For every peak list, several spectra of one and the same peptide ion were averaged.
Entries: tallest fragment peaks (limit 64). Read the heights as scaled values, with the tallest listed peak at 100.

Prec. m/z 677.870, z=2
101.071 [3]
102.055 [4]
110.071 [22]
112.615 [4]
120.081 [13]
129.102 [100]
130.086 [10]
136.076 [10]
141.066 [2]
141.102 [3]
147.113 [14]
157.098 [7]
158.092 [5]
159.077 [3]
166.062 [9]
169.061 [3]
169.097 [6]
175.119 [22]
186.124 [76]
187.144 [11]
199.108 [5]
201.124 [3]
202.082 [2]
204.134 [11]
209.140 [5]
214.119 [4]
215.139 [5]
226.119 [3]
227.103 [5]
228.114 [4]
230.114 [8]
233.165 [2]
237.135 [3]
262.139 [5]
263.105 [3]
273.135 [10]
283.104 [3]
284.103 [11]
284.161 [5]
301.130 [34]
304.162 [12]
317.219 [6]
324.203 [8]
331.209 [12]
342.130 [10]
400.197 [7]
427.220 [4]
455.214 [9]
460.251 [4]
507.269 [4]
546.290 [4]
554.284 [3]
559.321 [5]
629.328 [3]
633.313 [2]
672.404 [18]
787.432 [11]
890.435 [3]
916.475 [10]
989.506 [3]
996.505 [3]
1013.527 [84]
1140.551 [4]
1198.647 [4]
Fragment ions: immonium E = 102.055, a2 = 129.102, b2 = 157.098, y1-NH3 = 158.092, y1 = 175.119, a3 = 186.124, internal PE-CO = 199.108, b3 = 214.119, internal PE = 227.103, b4-H2O = 324.203, y3 = 331.209, internal PED = 342.130, internal PEDL = 455.214, y4 = 460.251, y9²⁺ = 507.269, internal PEDLV = 554.284, y5 = 559.321, y6 = 672.404, y7 = 787.432, y8 = 916.475, y9-NH3 = 996.505, y9 = 1013.527, y11 = 1198.647
Suggested sequence: GVGKPEDLVEGVR
Probability: 99%
Mods: none; Monoisotopic mass: 1353.7252 Da; Cleavages seen: 10 of 12

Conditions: Source species: Escherichia coli. Fragmentation mode: HCD.